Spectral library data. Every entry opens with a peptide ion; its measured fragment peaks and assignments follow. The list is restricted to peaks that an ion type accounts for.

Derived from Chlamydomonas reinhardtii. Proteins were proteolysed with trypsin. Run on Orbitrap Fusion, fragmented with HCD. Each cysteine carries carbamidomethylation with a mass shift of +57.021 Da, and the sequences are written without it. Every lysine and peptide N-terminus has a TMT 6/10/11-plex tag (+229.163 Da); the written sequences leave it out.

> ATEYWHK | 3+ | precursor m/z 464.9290
[
110.072	25.3 imm. H
136.076	18.7 imm. Y
159.092	46.1 imm. W
230.171	32.1 cleaved tag
257.171	38.3 y2++
301.208	5.1 b1
341.698	6.5 y3-NH3++
350.212	4.1 y3++
376.276	100.0 y1
402.256	7.5 b2
458.926	2.4 precursor-H2O+++
503.304	10.3 a3
513.337	61.2 y2
531.299	68.5 b3
666.369	16.2 a4
694.363	55.2 b4
699.417	7.7 y3
852.445	7.4 a5
880.444	10.5 b5
]
ID confidence: near certain